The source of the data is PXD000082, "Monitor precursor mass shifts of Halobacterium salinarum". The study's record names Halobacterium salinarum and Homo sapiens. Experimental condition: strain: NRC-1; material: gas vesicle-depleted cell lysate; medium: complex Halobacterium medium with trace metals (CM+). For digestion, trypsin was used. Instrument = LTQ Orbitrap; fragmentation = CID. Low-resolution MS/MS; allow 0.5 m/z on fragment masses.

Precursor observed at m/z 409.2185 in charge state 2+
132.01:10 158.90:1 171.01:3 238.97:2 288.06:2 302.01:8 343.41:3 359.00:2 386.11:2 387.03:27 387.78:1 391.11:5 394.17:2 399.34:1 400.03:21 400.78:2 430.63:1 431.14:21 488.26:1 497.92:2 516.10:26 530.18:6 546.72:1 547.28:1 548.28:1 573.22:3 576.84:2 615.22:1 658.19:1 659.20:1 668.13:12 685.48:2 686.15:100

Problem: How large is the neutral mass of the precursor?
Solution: It is 816.422 Da, since (m/z − 1.00728) × 2 gives that value.

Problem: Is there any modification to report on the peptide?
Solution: None to report.

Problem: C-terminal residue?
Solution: Leucine or isoleucine, L/I.

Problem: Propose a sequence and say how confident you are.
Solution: {"TGEVDIAL": "very strong"}

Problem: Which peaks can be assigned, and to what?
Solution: {"132.01": "y1", "288.06": "b3", "359.00": "a4", "387.03": "b4", "400.03": "p-H2O++", "431.14": "y4", "530.18": "y5", "615.22": "b6", "668.13": "b7-H2O", "686.15": "b7"}

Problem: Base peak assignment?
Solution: The identity of the m/z 686.15 peak is b7: the first 7 residues (TGEVDIA), charge 1+.

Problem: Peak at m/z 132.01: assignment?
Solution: Identity of m/z 132.01: y1 - the last residue (L), charge 1+.